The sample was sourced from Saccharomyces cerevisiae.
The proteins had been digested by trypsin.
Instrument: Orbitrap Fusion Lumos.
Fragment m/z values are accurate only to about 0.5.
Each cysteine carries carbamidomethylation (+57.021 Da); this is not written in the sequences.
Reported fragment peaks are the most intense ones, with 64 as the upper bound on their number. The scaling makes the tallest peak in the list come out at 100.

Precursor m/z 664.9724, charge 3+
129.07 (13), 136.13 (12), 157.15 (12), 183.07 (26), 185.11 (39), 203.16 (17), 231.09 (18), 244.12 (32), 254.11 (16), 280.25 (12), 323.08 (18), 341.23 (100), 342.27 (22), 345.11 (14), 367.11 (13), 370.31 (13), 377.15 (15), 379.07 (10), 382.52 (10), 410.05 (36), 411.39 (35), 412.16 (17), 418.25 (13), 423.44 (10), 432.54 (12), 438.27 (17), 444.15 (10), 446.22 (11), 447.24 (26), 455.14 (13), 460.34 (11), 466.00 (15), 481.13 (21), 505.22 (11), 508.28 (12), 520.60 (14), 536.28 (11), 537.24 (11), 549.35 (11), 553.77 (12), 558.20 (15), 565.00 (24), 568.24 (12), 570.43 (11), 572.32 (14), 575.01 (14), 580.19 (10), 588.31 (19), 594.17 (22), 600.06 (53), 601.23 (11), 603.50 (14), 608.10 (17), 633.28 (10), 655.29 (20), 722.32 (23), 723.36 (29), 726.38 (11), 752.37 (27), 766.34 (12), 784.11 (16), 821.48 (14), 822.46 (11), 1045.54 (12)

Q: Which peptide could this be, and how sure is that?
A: DDNVRPS[Phospho]PIS[Phospho]PSINPPK
Estimated confidence: 0.99

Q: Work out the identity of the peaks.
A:
| m/z | ion |
|---|---|
| 129.07 | y1-H2O |
| 231.09 | b2 |
| 244.12 | y2 |
| 341.23 | y3 |
| 345.11 | b3 |
| 411.39 | y8-H3PO4++ |
| 444.15 | b4 |
| 455.14 | y4 |
| 460.34 | y8++ |
| 481.13 | b8++ |
| 568.24 | y5 |
| 572.32 | b10-H3PO4++ or a5 |
| 600.06 | y11-H3PO4++ or b5 |
| 655.29 | y6 |
| 726.38 | y13-H3PO4++ |
| 752.37 | y7 |
| 766.34 | b7-H3PO4 |

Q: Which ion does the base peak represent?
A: That's y3 at m/z 341.23, in other words the last 3 residues (PPK), charge 1+.

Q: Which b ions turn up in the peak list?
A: b2, b3, b4 and b8.

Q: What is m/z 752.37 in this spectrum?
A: m/z 752.37 = y7; the last 7 residues (PSINPPK), charge 1+.

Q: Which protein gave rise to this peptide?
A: Verprolin (VRP1, P37370), residues 513 to 529.